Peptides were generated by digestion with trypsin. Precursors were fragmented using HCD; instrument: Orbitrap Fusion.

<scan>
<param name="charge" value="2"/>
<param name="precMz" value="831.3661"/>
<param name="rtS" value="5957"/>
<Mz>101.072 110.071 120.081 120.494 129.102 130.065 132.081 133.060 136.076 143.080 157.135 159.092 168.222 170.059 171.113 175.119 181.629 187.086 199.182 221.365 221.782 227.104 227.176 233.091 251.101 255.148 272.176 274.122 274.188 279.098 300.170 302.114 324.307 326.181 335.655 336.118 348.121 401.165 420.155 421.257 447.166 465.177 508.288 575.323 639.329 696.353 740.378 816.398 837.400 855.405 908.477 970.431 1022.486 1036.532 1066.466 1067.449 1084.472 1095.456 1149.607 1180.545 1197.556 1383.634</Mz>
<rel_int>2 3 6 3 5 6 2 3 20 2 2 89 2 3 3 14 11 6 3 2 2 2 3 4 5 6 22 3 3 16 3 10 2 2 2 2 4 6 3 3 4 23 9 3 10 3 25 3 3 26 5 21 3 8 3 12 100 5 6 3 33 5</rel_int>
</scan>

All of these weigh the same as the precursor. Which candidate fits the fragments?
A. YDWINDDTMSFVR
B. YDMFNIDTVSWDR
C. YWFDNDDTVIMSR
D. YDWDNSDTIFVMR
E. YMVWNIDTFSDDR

Pick A, YDWINDDTMSFVR.

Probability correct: 99%
Peak labels:
175.119 y1
274.188 y2
421.257 y3
508.288 y4
639.329 y5
740.378 y6
855.405 y7
970.431 y8
1084.472 y9
1197.556 y10
1383.634 y11
279.098 b2
465.177 b3
837.400 y7-H2O
1066.466 y9-H2O
1067.449 y9-NH3
447.166 b3-H2O
251.101 a2
272.176 internal WI-CO
300.170 internal WI
302.114 internal DW
348.121 internal DTM
120.081 F immonium
136.076 Y immonium
159.092 W immonium